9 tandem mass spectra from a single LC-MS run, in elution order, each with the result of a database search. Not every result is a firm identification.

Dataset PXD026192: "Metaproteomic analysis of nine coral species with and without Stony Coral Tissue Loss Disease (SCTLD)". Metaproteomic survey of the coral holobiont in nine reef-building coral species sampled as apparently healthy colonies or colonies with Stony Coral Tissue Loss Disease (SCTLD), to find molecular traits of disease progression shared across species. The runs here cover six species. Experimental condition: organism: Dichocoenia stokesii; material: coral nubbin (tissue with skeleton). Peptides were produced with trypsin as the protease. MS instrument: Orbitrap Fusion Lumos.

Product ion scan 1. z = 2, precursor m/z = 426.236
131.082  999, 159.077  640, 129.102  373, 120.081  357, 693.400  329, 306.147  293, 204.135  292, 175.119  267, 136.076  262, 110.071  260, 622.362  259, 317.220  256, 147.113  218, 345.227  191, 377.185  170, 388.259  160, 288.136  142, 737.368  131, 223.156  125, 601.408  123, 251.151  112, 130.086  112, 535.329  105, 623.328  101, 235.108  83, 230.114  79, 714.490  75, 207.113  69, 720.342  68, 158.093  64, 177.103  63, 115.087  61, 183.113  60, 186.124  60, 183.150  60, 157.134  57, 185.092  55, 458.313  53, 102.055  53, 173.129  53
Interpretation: SAASFALGK [99%]
Neutral mass: 850.457 Da
Assignments: 120.081 is imm F, 129.102 is y1-H2O, 130.086 is y1-NH3, 131.082 is a2, 147.113 is y1, 159.077 is b2, 186.124 is y2-H2O, 204.135 is y2, 207.113 is int SF-CO, 230.114 is b3, 235.108 is int SF, 288.136 is int ASF-H2O, 306.147 is int ASF, 317.220 is y3, 377.185 is int AASF, 388.259 is y4, 535.329 is y5, 622.362 is y6, 693.400 is y7

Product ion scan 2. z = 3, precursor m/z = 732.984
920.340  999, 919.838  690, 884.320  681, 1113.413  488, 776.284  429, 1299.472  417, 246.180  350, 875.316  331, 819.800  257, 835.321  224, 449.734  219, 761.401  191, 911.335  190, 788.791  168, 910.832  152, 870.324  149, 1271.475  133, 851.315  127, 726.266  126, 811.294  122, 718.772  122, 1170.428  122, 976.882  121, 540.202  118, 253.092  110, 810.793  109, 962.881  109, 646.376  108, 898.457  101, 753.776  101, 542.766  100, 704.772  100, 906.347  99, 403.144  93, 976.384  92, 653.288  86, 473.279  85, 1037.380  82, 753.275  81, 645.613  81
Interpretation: no reliable match
Neutral mass: 2195.930 Da

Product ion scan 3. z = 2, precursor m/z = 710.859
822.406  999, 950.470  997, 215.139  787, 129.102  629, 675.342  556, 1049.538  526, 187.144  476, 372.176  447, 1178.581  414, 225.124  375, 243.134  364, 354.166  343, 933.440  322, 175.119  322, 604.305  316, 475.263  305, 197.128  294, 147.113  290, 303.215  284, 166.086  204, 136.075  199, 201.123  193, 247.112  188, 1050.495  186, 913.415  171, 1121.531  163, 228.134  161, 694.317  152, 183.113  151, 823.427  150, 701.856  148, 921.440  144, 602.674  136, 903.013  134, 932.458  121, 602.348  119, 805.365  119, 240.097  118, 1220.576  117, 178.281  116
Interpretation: ELEVQFAEGDRK [99%]
Neutral mass: 1419.703 Da
Assignments: 129.102 is y1-H2O, 147.113 is y1, 215.139 is a2, 225.124 is b2-H2O, 228.134 is int VQ, 243.134 is b2, 303.215 is y2, 354.166 is b3-H2O, 372.176 is b3, 475.263 is y4, 604.305 is y5, 675.342 is y6, 701.856 is prec-H2O++, 822.406 is y7, 932.458 is y8-H2O, 933.440 is y8-NH3, 950.470 is y8, 1049.538 is y9, 1178.581 is y10

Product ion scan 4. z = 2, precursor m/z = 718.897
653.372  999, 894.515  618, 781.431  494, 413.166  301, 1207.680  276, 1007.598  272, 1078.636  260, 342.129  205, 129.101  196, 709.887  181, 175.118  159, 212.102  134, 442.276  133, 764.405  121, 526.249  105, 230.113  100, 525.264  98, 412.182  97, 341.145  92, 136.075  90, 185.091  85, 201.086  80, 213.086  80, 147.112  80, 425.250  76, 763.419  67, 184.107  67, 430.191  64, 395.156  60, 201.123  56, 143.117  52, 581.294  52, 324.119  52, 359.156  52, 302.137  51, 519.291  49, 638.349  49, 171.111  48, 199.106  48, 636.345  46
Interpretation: QTEALLQPNPGIR [99%]
Neutral mass: 1435.779 Da
Assignments: 143.117 is int GI-CO, 171.111 is int GI, 175.118 is y1, 201.086 is int EA, 212.102 is b2-H2O, 213.086 is b2-NH3, 230.113 is b2, 302.137 is int TEA, 341.145 is b3-H2O, 342.129 is b3-NH3, 359.156 is b3, 412.182 is b4-H2O, 413.166 is b4-NH3, 425.250 is y4-NH3, 430.191 is b4, 442.276 is y4, 525.264 is b5-H2O, 526.249 is b5-NH3, 636.345 is y6-NH3, 638.349 is b6-H2O, 653.372 is y6, 709.887 is prec-H2O++, 764.405 is y7-NH3, 781.431 is y7, 894.515 is y8, 1007.598 is y9, 1078.636 is y10, 1207.680 is y11

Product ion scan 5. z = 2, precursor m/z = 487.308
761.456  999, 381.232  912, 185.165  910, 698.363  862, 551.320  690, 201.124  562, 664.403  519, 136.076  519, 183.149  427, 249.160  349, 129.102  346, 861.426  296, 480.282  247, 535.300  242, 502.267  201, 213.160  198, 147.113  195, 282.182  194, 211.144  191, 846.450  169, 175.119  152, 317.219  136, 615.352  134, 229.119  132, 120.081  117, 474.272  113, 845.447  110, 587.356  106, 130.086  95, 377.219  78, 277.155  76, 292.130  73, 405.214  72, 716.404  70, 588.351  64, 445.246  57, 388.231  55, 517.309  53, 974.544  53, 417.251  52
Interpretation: LVPLAYGIK [98%]
Neutral mass: 972.601 Da
Assignments: 129.102 is y1-H2O, 130.086 is y1-NH3, 136.076 is imm Y, 147.113 is y1, 183.149 is int PL-CO, 185.165 is a2, 211.144 is int PL, 213.160 is b2, 282.182 is int PLA, 292.130 is int AYG, 317.219 is y3, 381.232 is y7++, 405.214 is int LAYG, 445.246 is int PLAY, 480.282 is y4, 502.267 is int PLAYG, 551.320 is y5, 615.352 is int PLAYGI, 664.403 is y6, 761.456 is y7

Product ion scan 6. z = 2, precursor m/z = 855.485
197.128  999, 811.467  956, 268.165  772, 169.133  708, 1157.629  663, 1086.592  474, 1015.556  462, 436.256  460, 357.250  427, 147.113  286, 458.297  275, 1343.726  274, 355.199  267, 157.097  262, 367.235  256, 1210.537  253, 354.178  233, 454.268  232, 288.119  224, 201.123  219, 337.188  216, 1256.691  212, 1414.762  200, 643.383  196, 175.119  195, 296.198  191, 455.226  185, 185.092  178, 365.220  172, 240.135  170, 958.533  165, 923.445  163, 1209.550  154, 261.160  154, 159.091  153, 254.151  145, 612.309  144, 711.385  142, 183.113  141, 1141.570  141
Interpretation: VPVASVAAGFPAGQTPLK [99%]
Neutral mass: 1708.955 Da
Assignments: 147.113 is y1, 169.133 is a2, 197.128 is b2, 268.165 is int PVA, 296.198 is b3, 354.178 is int PAGQ, 355.199 is int PVAS, 357.250 is y3, 367.235 is b4, 436.256 is b5-H2O, 454.268 is b5, 455.226 is int PAGQT, 458.297 is y4, 643.383 is y6, 811.467 is y8, 958.533 is y9, 1015.556 is y10, 1086.592 is y11, 1157.629 is y12, 1256.691 is y13, 1343.726 is y14, 1414.762 is y15

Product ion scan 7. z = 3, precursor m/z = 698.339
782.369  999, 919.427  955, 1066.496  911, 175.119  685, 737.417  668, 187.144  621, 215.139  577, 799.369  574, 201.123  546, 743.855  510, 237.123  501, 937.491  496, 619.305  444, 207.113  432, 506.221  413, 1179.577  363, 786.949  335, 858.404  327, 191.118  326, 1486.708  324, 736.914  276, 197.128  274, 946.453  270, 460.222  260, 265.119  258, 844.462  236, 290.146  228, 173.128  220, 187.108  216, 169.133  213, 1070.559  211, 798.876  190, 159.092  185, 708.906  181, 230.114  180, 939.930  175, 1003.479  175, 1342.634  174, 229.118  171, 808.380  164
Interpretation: LTYTQGSYLFHYISEDR [99%]
Neutral mass: 2091.995 Da
Assignments: 173.128 is int IS-CO, 175.119 is y1, 187.144 is a2, 197.128 is b2-H2O, 201.123 is int IS, 215.139 is b2, 230.114 is int TQ, 237.123 is int TY-CO, 265.119 is int TY, 290.146 is y2, 460.222 is y7++, 506.221 is y4, 619.305 is y5, 743.855 is y12++, 782.369 is y6, 798.876 is y13-H2O++, 799.369 is y13-NH3++, 858.404 is y14++, 919.427 is y7, 939.930 is y15++, 1066.496 is y8, 1179.577 is y9, 1342.634 is y10, 1486.708 is y12

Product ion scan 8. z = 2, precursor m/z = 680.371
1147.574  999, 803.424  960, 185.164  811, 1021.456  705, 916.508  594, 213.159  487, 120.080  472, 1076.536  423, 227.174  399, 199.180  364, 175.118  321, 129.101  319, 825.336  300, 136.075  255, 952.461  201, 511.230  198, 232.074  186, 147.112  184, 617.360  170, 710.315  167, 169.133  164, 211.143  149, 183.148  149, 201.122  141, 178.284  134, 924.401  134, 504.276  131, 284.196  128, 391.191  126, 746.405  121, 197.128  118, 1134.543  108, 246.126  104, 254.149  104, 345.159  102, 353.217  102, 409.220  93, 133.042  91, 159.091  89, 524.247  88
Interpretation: VIAC(+57.02)IGELLSER [99%]
Neutral mass: 1358.727 Da
Assignments: 133.042 is imm C(cam), 175.118 is y1, 185.164 is a2, 199.180 is int LL-CO, 201.122 is int LS, 213.159 is b2, 227.174 is int LL, 232.074 is int AC(+57.02), 284.196 is b3, 345.159 is int IAC(+57.02), 391.191 is y3, 504.276 is y4, 617.360 is y5, 746.405 is y6, 803.424 is y7, 916.508 is y8, 1076.536 is y9, 1147.574 is y10

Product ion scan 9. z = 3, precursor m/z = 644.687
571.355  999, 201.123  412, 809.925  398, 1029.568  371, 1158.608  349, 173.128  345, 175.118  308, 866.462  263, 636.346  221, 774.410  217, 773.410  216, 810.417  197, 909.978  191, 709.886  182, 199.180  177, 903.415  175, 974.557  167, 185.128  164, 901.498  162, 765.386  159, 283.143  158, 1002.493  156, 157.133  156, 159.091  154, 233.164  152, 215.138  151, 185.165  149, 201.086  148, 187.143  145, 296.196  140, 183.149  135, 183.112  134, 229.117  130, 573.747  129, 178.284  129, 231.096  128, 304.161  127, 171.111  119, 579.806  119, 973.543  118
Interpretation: LSLAEFIEGAKSDPSIVR [99%]
Neutral mass: 1931.039 Da
Assignments: 157.133 is int LA-CO, 173.128 is a2, 175.118 is y1, 183.112 is b2-H2O, 185.128 is int LA, 201.086 is int AE, 201.123 is b2, 296.196 is b3-H2O, 571.355 is y5, 579.806 is y11++, 636.346 is y12++, 709.886 is y13++, 765.386 is y14-H2O++, 773.410 is y7, 774.410 is y14++, 809.925 is y15++, 866.462 is y16++, 901.498 is y8, 909.978 is y17++, 1029.568 is y10, 1158.608 is y11